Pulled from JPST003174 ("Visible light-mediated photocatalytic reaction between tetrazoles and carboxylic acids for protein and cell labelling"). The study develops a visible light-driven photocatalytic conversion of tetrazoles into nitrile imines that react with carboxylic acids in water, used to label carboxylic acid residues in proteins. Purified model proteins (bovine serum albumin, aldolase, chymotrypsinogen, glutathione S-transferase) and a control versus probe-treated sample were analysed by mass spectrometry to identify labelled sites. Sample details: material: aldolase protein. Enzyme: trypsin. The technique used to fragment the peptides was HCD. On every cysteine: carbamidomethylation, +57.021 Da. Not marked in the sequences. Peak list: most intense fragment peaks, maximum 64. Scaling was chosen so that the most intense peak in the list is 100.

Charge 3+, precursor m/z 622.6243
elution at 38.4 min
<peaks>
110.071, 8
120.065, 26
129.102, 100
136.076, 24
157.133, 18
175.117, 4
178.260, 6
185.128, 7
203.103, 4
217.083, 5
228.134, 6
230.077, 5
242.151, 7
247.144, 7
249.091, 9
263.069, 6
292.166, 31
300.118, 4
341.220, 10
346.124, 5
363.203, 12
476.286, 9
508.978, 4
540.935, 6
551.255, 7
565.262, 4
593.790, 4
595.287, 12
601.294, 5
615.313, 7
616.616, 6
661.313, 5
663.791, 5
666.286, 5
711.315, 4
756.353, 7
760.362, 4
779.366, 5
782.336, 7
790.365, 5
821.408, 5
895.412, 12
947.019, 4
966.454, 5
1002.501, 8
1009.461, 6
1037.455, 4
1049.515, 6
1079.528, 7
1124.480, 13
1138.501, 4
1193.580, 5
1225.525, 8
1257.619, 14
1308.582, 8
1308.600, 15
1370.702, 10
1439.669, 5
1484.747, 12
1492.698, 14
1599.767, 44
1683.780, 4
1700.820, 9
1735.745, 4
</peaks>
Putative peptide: YKAISEELDHALNDM[+15.9949]T (99%)
PTMs: oxidation on M15 | Chemical formula: C79H124N20O30S | Error: -0.1 ppm | Share of listed intensity explained: 38% | Bond coverage: 11 of 15 | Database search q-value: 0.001 | Precursor neutral mass: 1864.851 Da
Fragment matches:
120.065: y1
292.166: b2
363.203: b3
476.286: b4
821.408: b7
1049.515: b9
593.790: b10²⁺
1257.619: b11
1370.702: b12
1484.747: b13
1599.767: b14
203.103: y2-CH4SO
249.091: y2-H2O
1439.669: y13-CH4SO
601.294: precursor-CH4SO³⁺
616.616: precursor-H2O³⁺
346.124: int. SEE
110.071: Imm-H
136.076: Imm-Y